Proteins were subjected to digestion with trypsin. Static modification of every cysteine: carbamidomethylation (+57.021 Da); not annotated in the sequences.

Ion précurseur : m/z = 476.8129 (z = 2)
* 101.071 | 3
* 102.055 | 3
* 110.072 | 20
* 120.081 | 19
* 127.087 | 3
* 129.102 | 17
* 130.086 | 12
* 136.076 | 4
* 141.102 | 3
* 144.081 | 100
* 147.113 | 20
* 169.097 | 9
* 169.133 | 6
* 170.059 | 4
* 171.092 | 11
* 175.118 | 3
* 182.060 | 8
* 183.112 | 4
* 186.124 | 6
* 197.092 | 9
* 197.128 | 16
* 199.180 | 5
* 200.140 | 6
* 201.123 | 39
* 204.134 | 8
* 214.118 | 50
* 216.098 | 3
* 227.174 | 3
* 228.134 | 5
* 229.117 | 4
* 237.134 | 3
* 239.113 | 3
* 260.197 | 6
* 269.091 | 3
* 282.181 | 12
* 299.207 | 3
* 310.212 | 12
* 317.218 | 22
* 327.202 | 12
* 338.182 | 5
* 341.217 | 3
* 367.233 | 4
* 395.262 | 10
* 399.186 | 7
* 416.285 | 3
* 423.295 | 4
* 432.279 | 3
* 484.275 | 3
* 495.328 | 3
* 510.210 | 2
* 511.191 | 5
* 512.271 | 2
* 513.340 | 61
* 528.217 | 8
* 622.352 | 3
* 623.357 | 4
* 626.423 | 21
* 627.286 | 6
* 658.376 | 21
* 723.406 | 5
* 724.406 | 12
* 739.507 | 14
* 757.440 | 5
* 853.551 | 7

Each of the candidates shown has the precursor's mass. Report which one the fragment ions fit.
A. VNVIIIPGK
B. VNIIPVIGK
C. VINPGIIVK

Answer: B (VNIIPVIGK). Per candidate, the matched b and y ions number 5 for A, 10 for B and 4 for C.

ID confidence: 99%
Annotation: y1 (147.113), y2 (204.134), y3 (317.218), y4 (416.285), y5 (513.340), y6 (626.423), y7 (739.507), y8 (853.551), b2 (214.118), b3 (327.202), y1-H2O (129.102), y1-NH3 (130.086), b2-NH3 (197.092), a2 (186.124), a3 (299.207), internal IPV (310.212), internal NII (341.217), internal PVIG (367.233), internal IIPV (423.295)